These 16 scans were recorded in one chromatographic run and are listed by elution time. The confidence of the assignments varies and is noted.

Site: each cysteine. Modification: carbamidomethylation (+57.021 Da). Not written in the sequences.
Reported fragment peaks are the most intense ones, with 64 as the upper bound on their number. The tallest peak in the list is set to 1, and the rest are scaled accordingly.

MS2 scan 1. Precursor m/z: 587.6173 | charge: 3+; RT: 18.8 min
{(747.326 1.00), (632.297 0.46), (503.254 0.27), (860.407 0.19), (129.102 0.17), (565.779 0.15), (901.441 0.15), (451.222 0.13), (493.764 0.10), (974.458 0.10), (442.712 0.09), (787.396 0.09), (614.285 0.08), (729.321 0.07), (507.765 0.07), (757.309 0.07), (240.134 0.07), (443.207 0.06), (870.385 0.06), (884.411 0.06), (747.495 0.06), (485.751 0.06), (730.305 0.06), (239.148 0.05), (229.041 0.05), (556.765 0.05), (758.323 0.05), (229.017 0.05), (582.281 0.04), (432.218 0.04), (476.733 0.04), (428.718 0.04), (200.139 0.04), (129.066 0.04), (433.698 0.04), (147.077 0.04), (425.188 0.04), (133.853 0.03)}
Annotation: 147.08 (y1+ +Q), 432.22 (y3+ +RE), 503.25 (y4+ +A), 632.30 (y5+ +E), 747.33 (y6+ +D), 860.41 (y7+ +L), 974.46 (y8+ +N), 787.40 (b7+), 901.44 (b8+ +N), 451.22 (b8++), 507.77 (b9++ +L), 129.07 (y1-H2O+), 614.29 (y5-H2O+), 729.32 (y6-H2O+), 730.31 (y6-NH3+), 239.15 (b2-H2O+), 240.13 (b2-NH3+), 884.41 (b8-NH3+), 442.71 (b8-NH3++), 556.77 (b10-NH3++)
Interpretation: KQKGSEENLDEAREQ
Chance of being right: 99%
Lower-ranked matches: none
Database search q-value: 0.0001; Protein match: Alpha-adducin (ADD1, P35611)

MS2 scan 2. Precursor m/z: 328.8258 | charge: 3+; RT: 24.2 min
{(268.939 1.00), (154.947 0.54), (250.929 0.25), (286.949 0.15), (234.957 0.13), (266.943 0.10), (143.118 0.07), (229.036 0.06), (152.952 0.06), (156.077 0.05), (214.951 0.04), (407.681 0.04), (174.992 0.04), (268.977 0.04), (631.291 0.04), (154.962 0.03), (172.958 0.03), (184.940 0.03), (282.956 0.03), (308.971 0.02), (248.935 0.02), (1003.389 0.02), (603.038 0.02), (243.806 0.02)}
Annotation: 156.08 (y1+ +H), 407.68 (y6++), 143.12 (a2+)
Interpretation: GISRDNWH
Chance of being right: 90%
Lower-ranked matches: none
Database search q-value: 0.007; Protein match: Small ribosomal subunit protein eS8 (RPS8, P62241)

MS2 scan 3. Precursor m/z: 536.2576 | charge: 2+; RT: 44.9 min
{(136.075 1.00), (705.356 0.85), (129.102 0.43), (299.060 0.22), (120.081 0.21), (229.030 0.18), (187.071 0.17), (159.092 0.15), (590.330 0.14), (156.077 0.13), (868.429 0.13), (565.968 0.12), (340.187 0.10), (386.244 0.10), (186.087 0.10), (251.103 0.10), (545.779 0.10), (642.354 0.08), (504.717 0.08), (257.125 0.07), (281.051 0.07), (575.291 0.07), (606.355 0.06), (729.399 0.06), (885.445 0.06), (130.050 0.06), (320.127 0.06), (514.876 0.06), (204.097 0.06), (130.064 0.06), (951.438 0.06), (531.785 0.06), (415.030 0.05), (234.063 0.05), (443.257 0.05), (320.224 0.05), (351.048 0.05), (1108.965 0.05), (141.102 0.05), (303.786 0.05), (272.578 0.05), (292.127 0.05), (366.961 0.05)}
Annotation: 204.10 (y2+ +QG), 386.24 (b4+), 443.26 (b5+ +G), 590.33 (b6+ +F), 705.36 (b7+ +D), 868.43 (b8+ +Y), 186.09 (y2-H2O+), 187.07 (y2-NH3+), 292.13 (int. YQ), 320.13 (int. GFD), 120.08 (imm(F)), 136.08 (imm(Y))
Interpretation: KSAVGFDYQG
Chance of being right: 99%
Lower-ranked matches: none
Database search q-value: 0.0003; Protein match: Src substrate cortactin (CTTN, Q14247)

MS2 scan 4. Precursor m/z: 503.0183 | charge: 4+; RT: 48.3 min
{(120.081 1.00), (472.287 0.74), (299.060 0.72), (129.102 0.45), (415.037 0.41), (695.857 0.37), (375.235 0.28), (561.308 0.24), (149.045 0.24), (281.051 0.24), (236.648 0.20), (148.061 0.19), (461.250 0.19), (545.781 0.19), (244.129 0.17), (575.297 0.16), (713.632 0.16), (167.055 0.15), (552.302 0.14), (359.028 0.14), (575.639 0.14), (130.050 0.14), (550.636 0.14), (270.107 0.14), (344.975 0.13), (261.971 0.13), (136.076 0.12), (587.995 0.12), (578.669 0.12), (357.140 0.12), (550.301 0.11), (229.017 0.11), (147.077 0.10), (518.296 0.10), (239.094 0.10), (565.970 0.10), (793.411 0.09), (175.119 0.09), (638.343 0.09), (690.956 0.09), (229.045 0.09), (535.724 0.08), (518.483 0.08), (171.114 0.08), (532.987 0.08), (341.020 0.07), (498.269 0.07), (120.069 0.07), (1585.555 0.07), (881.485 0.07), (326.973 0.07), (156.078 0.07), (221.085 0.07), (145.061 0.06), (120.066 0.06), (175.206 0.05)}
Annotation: 175.12 (y1+ +R), 375.24 (y3+ +SL), 472.29 (y4+ +P), 236.65 (y4++), 461.25 (b7++), 561.31 (b9++ +IS), 638.34 (b11++ +PG), 695.86 (b12++ +D), 552.30 (b9-H2O++), 270.11 (int. PGD), 357.14 (int. SPGD), 120.08 (imm(F))
Interpretation: KIEREHQISPGDFPSLR
Chance of being right: 90%
Lower-ranked matches: none
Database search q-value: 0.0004; Protein match: EH domain-containing protein 1 (EHD1, Q9H4M9)

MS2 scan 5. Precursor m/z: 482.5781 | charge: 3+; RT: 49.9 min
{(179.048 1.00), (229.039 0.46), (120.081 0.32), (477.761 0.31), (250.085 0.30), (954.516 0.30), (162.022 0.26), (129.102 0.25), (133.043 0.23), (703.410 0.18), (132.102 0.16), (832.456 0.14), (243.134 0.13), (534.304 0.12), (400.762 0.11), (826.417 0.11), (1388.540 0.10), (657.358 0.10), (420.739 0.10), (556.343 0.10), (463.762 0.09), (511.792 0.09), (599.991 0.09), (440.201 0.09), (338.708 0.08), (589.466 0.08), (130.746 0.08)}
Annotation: 179.05 (y1+ +C), 250.09 (y2+ +A), 420.74 (b8++), 954.52 (b9+ +N), 477.76 (b9++), 534.30 (b10++ +L), 243.13 (int. LE), 120.08 (imm(F)), 133.04 (imm(C(cam)))
Interpretation: KIIHSGGFNLEAC
Chance of being right: 90%
Lower-ranked matches: none
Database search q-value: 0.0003; Protein match: Guanine nucleotide-binding protein G(z) subunit alpha (GNAZ, P19086)

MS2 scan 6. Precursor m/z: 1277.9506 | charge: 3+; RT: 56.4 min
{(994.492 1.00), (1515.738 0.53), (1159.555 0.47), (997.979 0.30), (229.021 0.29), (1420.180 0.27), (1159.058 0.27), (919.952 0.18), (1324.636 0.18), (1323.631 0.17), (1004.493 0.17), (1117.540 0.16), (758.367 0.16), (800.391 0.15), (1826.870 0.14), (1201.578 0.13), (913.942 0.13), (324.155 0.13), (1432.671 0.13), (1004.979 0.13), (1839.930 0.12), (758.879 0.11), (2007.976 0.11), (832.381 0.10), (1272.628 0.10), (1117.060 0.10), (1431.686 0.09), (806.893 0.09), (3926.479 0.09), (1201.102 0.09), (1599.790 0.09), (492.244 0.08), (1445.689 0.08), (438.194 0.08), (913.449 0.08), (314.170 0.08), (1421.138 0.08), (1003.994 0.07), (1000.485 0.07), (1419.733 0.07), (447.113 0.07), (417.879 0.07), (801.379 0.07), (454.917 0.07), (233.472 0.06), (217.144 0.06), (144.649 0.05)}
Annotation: 314.17 (y3+ +PTP), 994.49 (y9+), 1431.69 (y13+), 1599.79 (y15+ +PA), 800.39 (y15++), 913.45 (y17++ +PE), 1159.06 (y22++), 801.38 (b8+), 1515.74 (b15+), 758.37 (b15++), 806.89 (b16++ +P), 919.95 (b18++ +PE), 1003.99 (b20++ +PA), 1117.06 (b22++ +PE), 1201.10 (b24++ +PA), 324.16 (int. PPE), 492.24 (int. PPEPA), 1004.49 (b20++ iso1), 1159.56 (y22++ iso1)
Interpretation: KEATADQGSRLESAAPPEPAPEPAPQPDPRPDSQPTP
Chance of being right: 90%
Lower-ranked matches: none
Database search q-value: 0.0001; Protein match: Proline-rich transmembrane protein 2 (PRRT2, Q7Z6L0)

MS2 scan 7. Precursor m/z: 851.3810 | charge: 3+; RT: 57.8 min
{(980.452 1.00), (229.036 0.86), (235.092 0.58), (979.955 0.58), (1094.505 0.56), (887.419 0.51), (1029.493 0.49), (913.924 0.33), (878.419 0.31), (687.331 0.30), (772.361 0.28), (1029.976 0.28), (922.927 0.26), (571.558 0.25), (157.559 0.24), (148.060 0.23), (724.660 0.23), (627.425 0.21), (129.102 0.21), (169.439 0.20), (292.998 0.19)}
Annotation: 148.06 (y1+ +E), 235.09 (y2+ +S), 772.36 (b14++), 887.42 (b16++ +ET), 922.93 (b17++ +A), 979.96 (b18++ +N), 1029.49 (b19++ +V), 878.42 (b16-H2O++), 913.92 (b17-H2O++), 980.45 (b18++ iso1)
Interpretation: KGLSGERAVEEEEEETANVEMSE
Chance of being right: 90%
Lower-ranked matches: none
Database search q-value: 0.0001; Protein match: Microtubule-associated protein 1A (MAP1A, P78559)

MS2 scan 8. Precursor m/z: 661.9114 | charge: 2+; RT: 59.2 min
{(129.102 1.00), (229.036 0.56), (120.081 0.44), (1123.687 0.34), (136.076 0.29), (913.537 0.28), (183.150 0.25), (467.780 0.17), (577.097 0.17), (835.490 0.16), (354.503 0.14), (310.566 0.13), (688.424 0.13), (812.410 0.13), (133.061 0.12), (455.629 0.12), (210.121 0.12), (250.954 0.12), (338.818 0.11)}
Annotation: 133.06 (y1+ +N), 913.54 (y8+), 1123.69 (y10+ +PL)
Interpretation: KAPLSTPRLLIN
Chance of being right: 90%
Lower-ranked matches: none
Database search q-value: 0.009; Protein match: NAD-dependent protein deacetylase sirtuin-2 (SIRT2, Q8IXJ6)

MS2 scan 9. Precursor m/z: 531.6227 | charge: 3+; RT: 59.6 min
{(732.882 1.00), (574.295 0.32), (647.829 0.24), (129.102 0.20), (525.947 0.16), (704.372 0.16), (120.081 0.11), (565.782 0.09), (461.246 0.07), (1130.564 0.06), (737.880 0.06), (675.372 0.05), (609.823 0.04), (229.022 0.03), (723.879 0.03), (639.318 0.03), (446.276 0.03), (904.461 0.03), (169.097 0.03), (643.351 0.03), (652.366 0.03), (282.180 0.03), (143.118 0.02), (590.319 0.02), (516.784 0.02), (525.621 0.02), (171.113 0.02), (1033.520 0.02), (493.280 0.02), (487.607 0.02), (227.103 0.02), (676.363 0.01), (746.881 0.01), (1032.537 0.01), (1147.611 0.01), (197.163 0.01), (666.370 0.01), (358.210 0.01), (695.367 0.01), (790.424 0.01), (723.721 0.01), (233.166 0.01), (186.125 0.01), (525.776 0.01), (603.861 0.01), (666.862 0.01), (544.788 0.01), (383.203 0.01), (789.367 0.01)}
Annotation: 461.25 (y7++), 574.30 (y9++ +PE), 647.83 (y10++ +F), 704.37 (y11++ +L), 732.88 (y12++ +G), 186.13 (b2+ +KG), 446.28 (b4+ +LF), 643.35 (y5-NH3+), 790.42 (y6-NH3+), 904.46 (y7-NH3+), 1130.56 (y9-NH3+), 565.78 (y9-NH3++), 639.32 (y10-NH3++), 695.37 (y11-H2O++), 723.88 (y12-H2O++), 169.10 (b2-NH3+), 282.18 (b3-NH3+), 525.62 (precursor-H2O+++), 525.95 (precursor-NH3+++), 143.12 (int. GL-CO), 171.11 (int. GL), 227.10 (int. PE), 358.21 (int. LFP), 120.08 (imm(F))
Interpretation: KGLFPENFTRRLD
Chance of being right: 99%
Lower-ranked matches: none
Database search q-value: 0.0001; Protein match: Amphiphysin (AMPH, P49418)

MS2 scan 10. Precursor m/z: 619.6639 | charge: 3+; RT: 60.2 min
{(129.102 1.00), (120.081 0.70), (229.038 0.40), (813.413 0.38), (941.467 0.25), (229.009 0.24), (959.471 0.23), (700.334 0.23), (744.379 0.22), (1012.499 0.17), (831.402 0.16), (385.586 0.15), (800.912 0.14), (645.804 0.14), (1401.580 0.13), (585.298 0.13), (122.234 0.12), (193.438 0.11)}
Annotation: 585.30 (y4+), 700.33 (y5+ +D), 813.41 (y6+ +I), 941.47 (y7+ +Q), 1012.50 (y8+ +A), 744.38 (y12++), 800.91 (y13++ +I), 120.08 (b2-H2O++)
Interpretation: KQITFLNAQIDRHCL
Chance of being right: 90%
Lower-ranked matches: none
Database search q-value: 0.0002; Protein match: Regulator of G-protein signaling 6 (RGS6, P49758)

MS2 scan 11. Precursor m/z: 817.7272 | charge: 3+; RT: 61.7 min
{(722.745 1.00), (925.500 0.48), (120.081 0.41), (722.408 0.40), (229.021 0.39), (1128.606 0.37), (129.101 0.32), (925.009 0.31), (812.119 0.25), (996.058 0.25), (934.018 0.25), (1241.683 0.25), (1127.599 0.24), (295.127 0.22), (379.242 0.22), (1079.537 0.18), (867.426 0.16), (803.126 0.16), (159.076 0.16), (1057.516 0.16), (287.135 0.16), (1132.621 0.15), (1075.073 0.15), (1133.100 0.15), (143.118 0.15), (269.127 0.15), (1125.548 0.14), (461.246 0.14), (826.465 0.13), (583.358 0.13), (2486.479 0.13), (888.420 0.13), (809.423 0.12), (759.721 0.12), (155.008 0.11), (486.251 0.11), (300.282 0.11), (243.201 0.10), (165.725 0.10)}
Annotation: 295.13 (y2+ +FE), 379.24 (b3+ +KLH), 867.43 (b7+), 120.08 (imm(F))
Interpretation: KLHPEDFPEEDKKTYGEIFE
Chance of being right: 60%
Lower-ranked matches: none

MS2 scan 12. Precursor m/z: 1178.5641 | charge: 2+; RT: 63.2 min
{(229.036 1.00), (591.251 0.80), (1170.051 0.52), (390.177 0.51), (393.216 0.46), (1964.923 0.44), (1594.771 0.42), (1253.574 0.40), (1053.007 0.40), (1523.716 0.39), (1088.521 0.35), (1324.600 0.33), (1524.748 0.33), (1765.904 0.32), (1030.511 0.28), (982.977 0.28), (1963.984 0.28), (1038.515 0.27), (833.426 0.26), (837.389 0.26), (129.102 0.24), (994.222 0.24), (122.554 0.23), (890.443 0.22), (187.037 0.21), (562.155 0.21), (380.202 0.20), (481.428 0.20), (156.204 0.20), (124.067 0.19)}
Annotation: 390.18 (y3+ +HAY), 591.25 (y5+ +SN), 837.39 (y7+ +FV), 1253.57 (y11+), 1324.60 (y12+ +A), 1523.72 (y15+ +GAA), 1594.77 (y16+ +A), 393.22 (b3+ +KYT), 833.43 (b8+), 890.44 (b9+ +G), 1765.90 (b18+), 1170.05 (precursor-NH3++)
Interpretation: KYTPSGQAGAAASESLFVSNHAY
Chance of being right: 90%
Lower-ranked matches: none
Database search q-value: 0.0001; Protein match: Fructose-bisphosphate aldolase A (ALDOA, P04075)

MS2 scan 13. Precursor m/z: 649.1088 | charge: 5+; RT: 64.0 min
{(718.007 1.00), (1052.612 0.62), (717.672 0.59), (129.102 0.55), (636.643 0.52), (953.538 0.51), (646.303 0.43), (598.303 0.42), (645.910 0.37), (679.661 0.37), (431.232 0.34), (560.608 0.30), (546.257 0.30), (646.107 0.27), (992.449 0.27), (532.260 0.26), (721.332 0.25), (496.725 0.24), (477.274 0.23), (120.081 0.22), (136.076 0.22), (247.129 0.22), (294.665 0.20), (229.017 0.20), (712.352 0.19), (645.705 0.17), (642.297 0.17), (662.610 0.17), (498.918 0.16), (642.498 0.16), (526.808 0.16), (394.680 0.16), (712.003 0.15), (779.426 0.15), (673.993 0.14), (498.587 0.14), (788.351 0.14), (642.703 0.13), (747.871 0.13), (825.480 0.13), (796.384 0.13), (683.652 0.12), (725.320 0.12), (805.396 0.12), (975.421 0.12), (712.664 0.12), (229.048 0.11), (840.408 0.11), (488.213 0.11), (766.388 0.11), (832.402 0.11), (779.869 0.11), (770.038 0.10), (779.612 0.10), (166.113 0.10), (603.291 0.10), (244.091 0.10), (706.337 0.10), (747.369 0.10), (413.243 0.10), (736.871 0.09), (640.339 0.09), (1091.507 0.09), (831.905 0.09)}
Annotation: 166.11 (y2++ +RR), 294.67 (y5++ +AGE), 431.23 (y11+++), 747.37 (y13++ +SD), 498.59 (y13+++), 840.41 (y15++ +AD), 560.61 (y15+++), 598.30 (y16+++ +L), 636.64 (y17+++ +D), 679.66 (y18+++ +E), 717.67 (y19+++ +N), 788.35 (b7+), 394.68 (b7++), 992.45 (b9+ +FG), 496.73 (b9++), 1091.51 (b10+ +V), 546.26 (b10++), 603.29 (b11++ +N), 725.32 (b13++ +ED), 796.38 (y14-NH3++), 831.91 (y15-NH3++), 975.42 (b9-NH3+), 488.21 (b9-NH3++), 645.71 (precursor-NH3^5), 244.09 (int. NE), 120.08 (imm(F)), 136.08 (imm(Y)), 498.92 (y13+++ iso1), 645.91 (precursor-NH3^5 iso1), 646.11 (precursor-NH3^5 iso2), 646.30 (precursor-NH3^5 iso3), 718.01 (y19+++ iso1), 747.87 (y13++ iso1), 832.40 (y15-NH3++ iso1)
Interpretation: KGDRSEDFGVNEDLADSDARALYEAGERR
Chance of being right: 90%
Lower-ranked matches: none
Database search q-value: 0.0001; Protein match: Annexin A1 (ANXA1, P04083)

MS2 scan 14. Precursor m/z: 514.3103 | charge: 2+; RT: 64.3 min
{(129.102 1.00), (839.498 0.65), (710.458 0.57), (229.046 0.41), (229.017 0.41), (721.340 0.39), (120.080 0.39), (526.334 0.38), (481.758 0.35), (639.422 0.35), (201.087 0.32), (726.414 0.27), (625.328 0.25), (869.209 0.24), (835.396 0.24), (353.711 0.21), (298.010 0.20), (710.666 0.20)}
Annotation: 526.33 (b5+), 639.42 (b6+ +I), 710.46 (b7+ +A), 839.50 (b8+ +E)
Interpretation: KVANIIAEVA
Chance of being right: 90%
Lower-ranked matches: none
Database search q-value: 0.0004; Protein match: Rap1 GTPase-GDP dissociation stimulator 1 (RAP1GDS1, P52306)

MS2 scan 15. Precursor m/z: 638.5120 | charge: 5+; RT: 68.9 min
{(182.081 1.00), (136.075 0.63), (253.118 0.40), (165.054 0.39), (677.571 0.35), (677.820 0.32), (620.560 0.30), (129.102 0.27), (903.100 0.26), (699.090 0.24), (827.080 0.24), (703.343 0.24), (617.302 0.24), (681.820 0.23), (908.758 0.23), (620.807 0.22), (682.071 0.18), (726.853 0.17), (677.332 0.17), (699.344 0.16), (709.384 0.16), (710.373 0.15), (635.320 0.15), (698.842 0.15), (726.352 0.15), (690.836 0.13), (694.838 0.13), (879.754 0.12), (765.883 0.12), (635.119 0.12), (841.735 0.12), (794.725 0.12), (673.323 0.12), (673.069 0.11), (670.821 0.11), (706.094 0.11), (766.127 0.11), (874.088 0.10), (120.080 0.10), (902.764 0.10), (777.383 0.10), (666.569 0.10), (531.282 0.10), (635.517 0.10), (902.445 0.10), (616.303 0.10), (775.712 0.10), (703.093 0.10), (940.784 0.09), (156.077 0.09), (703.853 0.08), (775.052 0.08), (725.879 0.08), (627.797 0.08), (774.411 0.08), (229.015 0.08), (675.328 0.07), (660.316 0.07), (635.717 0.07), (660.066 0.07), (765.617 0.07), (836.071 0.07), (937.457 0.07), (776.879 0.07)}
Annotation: 182.08 (y1+ +Y), 253.12 (y2+ +A), 937.46 (y9+), 617.30 (b10++), 690.84 (b11++ +F), 726.35 (b12++ +A), 776.88 (b13++ +T), 841.74 (b22+++), 879.75 (b23+++ +N), 908.76 (b24+++ +S), 777.38 (y7-H2O+), 120.08 (imm(F)), 136.08 (imm(Y)), 726.85 (b12++ iso1)
Interpretation: KGDYHRYLAEFATGNDRKEAAENSLVAY
Chance of being right: 90%
Lower-ranked matches: none
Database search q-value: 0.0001; Protein match: 14-3-3 protein epsilon (YWHAE, P62258)

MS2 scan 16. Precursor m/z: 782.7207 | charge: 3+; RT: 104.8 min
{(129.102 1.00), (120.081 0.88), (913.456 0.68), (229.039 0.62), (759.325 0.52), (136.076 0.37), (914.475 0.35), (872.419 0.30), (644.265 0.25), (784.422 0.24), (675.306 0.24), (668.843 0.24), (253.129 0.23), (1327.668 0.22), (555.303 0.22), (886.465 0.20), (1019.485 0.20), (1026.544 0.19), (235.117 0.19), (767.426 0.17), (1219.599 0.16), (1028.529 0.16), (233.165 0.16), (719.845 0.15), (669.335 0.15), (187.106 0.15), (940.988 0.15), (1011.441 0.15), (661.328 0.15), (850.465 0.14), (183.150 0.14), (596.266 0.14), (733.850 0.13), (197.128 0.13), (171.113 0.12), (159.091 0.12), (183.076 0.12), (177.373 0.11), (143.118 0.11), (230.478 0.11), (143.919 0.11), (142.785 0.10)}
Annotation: 253.13 (y2+ +HP), 596.27 (y5+ +DEV), 759.33 (y6+ +Y), 872.42 (y7+ +L), 1019.49 (y8+ +F), 784.42 (b8+), 913.46 (b9+ +E), 1026.54 (b10+ +L), 1327.67 (b13+ +TAE), 235.12 (y2-H2O+), 555.30 (b11-H2O++), 143.12 (int. IG-CO), 171.11 (int. IG), 120.08 (imm(F)), 136.08 (imm(Y))
Interpretation: KIEIGDGAELTAEFLYDEVHP
Chance of being right: 90%
Lower-ranked matches: none
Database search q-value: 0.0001; Protein match: Twinfilin-2 (TWF2, Q6IBS0)

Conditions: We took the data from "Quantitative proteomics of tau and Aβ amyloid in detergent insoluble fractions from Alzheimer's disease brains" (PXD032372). Source organism: Homo sapiens. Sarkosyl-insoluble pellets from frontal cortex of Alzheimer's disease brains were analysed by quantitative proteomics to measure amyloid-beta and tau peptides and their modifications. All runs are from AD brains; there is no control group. Experimental condition: material: frontal cortex; clinical group: Alzheimer's disease. The digesting enzyme was Lys-N. Instrument and fragmentation method: Orbitrap Eclipse, HCD.